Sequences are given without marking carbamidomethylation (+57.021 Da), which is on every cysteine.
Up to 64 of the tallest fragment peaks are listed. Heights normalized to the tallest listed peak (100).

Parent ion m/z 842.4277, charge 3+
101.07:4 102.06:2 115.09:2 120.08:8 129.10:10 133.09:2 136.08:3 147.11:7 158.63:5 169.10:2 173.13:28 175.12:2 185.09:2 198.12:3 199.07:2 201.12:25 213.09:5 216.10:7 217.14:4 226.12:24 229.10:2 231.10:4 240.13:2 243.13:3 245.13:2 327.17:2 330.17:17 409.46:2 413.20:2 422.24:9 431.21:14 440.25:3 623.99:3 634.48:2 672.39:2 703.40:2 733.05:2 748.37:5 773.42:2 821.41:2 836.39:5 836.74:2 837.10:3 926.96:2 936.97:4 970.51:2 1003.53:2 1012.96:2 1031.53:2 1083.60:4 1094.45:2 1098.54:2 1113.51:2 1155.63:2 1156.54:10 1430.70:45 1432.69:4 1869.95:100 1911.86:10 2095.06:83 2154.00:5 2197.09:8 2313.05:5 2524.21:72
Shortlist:
* SLETPQPAASLPDNTMVTHLFQK (90%)
Calculated mass: 2524.2632 Da | Precursor mass error: -0.8 ppm | Share of listed intensity explained: 70% | Protein: Serine/threonine-protein phosphatase 6 regulatory subunit 2 (PPP6R2, O75170) | Neutral mass: 2524.261 Da
Ion assignments:
y1: 147.11
y3: 422.24
y5: 672.39
y6: 773.42
y8: 1003.53
y12: 1430.70
y17: 1869.95
y19: 2095.06
b2: 201.12
b3: 330.17
b4: 431.21
y1-H2O: 129.10
y17-NH3 2+: 926.96
b4-H2O: 413.20
a2: 173.13
prec-NH3 3+: 836.74
int. PA: 169.10
int. PD-CO: 185.09
int. PQ-CO: 198.12
int. PD: 213.09
int. NT: 216.10
int. PQ: 226.12
int. ET: 231.10
int. PAA: 240.13
int. LE: 243.13
int. TPQ: 327.17
int. PAASL: 440.25
imm Q: 101.07
imm E: 102.06
imm F: 120.08

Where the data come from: Sample source (organism): Homo sapiens. Sample details: strain: HCT116; material: cells; treatment: DSP crosslinking; extract: immunoprecipitation, on-bead tryptic digest. The digestion used trypsin. Measurements were performed with Q Exactive Plus as the instrument. Fragment peaks have been charge-reduced to 1+ wherever their charge could be determined.